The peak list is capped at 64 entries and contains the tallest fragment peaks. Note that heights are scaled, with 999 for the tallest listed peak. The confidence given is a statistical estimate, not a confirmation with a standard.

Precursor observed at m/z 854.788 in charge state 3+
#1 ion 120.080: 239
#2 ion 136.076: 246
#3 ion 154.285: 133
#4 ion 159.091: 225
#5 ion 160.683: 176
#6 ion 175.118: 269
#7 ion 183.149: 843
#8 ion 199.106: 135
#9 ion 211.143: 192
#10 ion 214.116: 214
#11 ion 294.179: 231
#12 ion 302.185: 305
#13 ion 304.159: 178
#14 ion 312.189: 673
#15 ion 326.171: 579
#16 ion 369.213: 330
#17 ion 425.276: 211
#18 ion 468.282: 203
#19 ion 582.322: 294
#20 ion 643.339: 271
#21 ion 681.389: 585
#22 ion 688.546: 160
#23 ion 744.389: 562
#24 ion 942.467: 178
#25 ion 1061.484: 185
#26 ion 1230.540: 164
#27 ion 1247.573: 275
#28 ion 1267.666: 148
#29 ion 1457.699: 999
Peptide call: VNPSALVPTLIPIDATTDTPIEER
Est. probability: 0.90
PTMs: none; Formula: C113H188N28O39; Explained intensity: 78%; Cleavages seen: 9 of 23; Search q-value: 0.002; Taxon: Phaeodactylum tricornutum; Observed mass: 2561.342 Da; Order taken from the database: V1-N2, P3-L6, P8-I11, P12-I13, D14-D18, P20-E22
Peak assignments: y(1) +R = 175.12 | y(2) +E = 304.16 | y(5) +PIE = 643.34 | y(6) +T = 744.39 | y(11) = 1247.57 | y(13) +PI = 1457.70 | b(2) +VN = 214.12 | b(6) = 582.32 | b(7) +V = 681.39 | y(11)-NH3 = 1230.54 | internal IP-CO = 183.15 | internal PT = 199.11 | internal IP = 211.14 | internal PTL-H2O = 294.18 | internal PTL = 312.19 | internal PID = 326.17 | internal PSAL = 369.21 | internal PTLI = 425.28 | internal PSALV = 468.28

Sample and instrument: organism=Phaeodactylum tricornutum. Recorded for this sample: strain: Pt1 CCMP2561; material: cells; time: 7 days. The digesting enzyme was trypsin. For these measurements the instrument was Q Exactive HF and fragmentation was done by HCD.